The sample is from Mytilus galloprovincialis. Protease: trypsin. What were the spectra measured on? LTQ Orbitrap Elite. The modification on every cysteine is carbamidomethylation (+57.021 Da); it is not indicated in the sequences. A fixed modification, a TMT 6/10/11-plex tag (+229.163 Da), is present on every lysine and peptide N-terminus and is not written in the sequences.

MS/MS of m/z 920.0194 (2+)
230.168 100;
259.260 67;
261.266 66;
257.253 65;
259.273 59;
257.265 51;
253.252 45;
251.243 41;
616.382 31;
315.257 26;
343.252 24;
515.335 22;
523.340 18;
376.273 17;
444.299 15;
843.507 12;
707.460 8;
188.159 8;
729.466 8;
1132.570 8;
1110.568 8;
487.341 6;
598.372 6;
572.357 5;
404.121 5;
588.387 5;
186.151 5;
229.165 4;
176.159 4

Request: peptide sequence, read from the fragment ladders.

The precursor ion (m/z 920.0194, charge 2+) has a neutral mass of 1838.024 Da.

y ions read from the C-terminal end; the starting point is water plus a proton (19.018):
y1 376.273: +357.255 = K(+229.16)
y2 523.340: +147.067 = F
y4 707.460: +184.120 = a gap that fits A + L/I (order open)
y 1110.568: +403.108 = residues left unassigned
Mass difference, last y ion to MH+: 728.46 = residues left unassigned

Stepping through the b ions from the N-terminus, beginning from a proton (1.007):
b1 343.252: +342.245 = L/I with the terminal +229.16
b2 444.299: +101.047 = T
b3 515.335: +71.036 = A
b4 616.382: +101.047 = T
b5 729.466: +113.084 = L/I
b6 843.507: +114.041 = N
b8 1132.570: +289.063 = a gap that fits C(+57.02) + E (order open)

Together the steps give LTATLN[289.063 Da][184.120 Da]FK, with each open stretch written as its mass. Read L as L or I.

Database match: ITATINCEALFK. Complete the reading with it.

C(+57.02)E accounts for the 289.063 gap (calc. 289.073).
AL accounts for the 184.120 gap (calc. 184.121).
Peptide mass: 1838.038 Da (calculated).

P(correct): 99%
What each peak is:
tag ion	230.168
a1	315.257
b1	343.252
y1	376.273
int(NCE)	404.121
b2	444.299
a3	487.341
b3	515.335
y2	523.340
a4	588.387
b4-H2O	598.372
b4	616.382
y4	707.460
b5	729.466
b6	843.507
y7	1110.568
b8	1132.570